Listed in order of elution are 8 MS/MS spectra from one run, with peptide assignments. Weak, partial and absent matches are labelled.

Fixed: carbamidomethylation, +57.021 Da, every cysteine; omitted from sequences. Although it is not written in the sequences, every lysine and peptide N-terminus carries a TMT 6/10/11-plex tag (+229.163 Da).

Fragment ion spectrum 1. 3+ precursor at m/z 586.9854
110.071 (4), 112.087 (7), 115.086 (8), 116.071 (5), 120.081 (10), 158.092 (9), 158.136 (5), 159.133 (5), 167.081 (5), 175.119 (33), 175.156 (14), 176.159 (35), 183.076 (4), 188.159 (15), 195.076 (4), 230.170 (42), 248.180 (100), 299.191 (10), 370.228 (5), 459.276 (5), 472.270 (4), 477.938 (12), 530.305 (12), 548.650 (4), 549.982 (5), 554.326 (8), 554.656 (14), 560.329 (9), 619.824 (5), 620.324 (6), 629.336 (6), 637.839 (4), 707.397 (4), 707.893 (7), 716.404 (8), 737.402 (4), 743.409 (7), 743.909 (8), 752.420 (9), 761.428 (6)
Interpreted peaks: none made
Shortlist: none found
Measured neutral mass: 1757.934 Da

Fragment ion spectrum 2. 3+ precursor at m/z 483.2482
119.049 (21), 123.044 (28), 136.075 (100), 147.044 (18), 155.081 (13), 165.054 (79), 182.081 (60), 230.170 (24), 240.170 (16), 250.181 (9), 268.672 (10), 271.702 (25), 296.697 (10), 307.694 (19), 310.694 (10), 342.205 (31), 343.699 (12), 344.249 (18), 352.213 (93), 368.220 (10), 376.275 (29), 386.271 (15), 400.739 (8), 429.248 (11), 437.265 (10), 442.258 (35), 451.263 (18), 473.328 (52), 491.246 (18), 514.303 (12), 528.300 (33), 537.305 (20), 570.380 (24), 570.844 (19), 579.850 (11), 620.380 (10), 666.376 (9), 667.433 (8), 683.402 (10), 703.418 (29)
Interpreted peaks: none made
Shortlist: not identified
Measured neutral mass: 1446.723 Da

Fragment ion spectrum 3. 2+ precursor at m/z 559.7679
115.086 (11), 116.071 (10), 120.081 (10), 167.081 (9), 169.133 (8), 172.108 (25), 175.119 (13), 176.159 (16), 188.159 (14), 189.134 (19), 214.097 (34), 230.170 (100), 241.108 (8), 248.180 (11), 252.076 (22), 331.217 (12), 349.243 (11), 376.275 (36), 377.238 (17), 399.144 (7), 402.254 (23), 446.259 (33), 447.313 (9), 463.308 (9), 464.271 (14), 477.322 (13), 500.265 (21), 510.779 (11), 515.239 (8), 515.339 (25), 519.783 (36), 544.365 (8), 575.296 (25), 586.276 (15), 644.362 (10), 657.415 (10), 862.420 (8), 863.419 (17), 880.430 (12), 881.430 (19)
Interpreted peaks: 120.08 is imm. F, 175.12 is y1, 230.17 is intact tag, 446.26 is b2-H3PO4, 510.78 is prec-H3PO4^2, 575.30 is y5, 644.36 is b4-H3PO4
Shortlist:
1) S[+79.9663]FPTMAR, 65%
2) SFPT[+79.9663]MAR, 15%
3) other, 20%
Measured neutral mass: 1117.521 Da

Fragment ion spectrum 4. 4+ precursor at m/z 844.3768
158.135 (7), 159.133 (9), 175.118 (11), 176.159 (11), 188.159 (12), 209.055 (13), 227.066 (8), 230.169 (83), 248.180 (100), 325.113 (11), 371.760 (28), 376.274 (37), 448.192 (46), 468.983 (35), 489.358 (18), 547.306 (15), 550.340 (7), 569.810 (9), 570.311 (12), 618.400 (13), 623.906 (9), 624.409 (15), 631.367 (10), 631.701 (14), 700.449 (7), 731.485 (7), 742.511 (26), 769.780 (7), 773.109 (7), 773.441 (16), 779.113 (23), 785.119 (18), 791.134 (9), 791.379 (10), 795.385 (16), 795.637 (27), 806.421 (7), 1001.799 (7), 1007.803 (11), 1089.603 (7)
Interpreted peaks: none made
Shortlist: no reliable match
Measured neutral mass: 3373.478 Da

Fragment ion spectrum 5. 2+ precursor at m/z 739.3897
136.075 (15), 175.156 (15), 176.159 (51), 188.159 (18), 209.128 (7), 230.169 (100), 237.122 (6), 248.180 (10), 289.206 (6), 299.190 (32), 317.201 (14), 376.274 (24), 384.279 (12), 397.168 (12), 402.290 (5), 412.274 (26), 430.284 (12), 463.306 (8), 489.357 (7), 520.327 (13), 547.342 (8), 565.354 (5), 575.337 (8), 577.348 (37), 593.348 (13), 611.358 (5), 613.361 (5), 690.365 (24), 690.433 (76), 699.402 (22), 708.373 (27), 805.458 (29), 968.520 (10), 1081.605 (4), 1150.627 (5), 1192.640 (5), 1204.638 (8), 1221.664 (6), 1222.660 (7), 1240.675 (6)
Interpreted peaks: 136.08 is imm. Y, 230.17 is intact tag, 376.27 is y1, 397.17 is b1, 520.33 is y3, 575.34 is b3-H3PO4
Shortlist:
1) S[+79.9663]YIRESGK, 65%
2) other, 35%
Measured neutral mass: 1476.765 Da

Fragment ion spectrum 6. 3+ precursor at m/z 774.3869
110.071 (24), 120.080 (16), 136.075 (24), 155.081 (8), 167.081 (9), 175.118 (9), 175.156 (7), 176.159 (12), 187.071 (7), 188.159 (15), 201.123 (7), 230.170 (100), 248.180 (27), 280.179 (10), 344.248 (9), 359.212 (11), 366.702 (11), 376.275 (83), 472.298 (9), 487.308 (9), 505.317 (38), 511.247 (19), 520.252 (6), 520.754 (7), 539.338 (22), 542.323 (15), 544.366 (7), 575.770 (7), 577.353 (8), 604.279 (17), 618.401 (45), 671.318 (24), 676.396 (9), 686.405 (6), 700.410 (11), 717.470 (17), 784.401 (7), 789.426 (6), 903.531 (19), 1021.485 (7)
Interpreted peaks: 120.08 is imm. F, 136.08 is imm. Y, 230.17 is intact tag, 359.21 is b1, 376.28 is y1, 472.30 is b2, 520.25 is internal-AEYR, 577.35 is y3, 700.41 is b4
Shortlist:
1) ELIDAEYRFS[+79.9663]PNSNK, 20%
2) ELIDAEY[+79.9663]RFSPNSNK, 5%
3) other, 75%
Measured neutral mass: 2320.139 Da

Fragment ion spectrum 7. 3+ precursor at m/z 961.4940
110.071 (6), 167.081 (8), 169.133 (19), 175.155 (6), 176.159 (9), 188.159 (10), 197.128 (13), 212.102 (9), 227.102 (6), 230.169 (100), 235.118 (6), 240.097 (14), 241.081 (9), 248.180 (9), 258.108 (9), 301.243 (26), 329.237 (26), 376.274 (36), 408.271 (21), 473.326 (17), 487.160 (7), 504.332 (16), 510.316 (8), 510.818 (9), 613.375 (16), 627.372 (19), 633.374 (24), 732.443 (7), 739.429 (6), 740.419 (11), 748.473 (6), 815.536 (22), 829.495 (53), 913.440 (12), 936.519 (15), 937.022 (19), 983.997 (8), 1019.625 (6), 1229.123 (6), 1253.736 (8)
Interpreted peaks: 230.17 is intact tag, 301.24 is a1, 329.24 is b1, 376.27 is y1, 739.43 is y11^2, 748.47 is y5, 913.44 is b6, 936.52 is y15-H3PO4^2, 937.02 is y15-H3PO4^2+i
Shortlist:
1) VPNEEDPS[+79.9663]LDRPFISEGTTLK, 70%
2) VPNEEDPSLDRPFIS[+79.9663]EGTTLK, 10%
3) other, 20%
Measured neutral mass: 2881.460 Da

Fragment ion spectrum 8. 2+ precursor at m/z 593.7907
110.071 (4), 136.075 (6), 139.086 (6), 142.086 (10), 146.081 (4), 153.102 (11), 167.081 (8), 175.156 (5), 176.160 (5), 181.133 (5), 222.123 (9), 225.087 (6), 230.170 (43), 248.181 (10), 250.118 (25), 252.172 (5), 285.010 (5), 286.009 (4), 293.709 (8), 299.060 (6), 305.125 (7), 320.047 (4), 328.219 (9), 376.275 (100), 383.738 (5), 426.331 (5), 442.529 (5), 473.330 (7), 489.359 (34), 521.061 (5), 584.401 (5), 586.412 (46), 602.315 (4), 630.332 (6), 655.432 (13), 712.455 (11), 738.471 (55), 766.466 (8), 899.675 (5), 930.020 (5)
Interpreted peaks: none made
Shortlist: no reliable match
Measured neutral mass: 1185.567 Da

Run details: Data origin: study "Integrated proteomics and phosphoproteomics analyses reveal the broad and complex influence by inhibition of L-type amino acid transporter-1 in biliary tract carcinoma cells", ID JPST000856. Species sampled: Homo sapiens. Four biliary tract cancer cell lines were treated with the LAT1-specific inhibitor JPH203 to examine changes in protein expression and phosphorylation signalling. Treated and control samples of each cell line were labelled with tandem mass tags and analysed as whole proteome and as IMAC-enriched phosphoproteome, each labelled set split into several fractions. Sample conditions: strain: KKU-213; material: biliary tract cancer cells; extract: IMAC phosphopeptide enrichment. Protease used: trypsin. Tandem mass spectra were obtained on Q Exactive.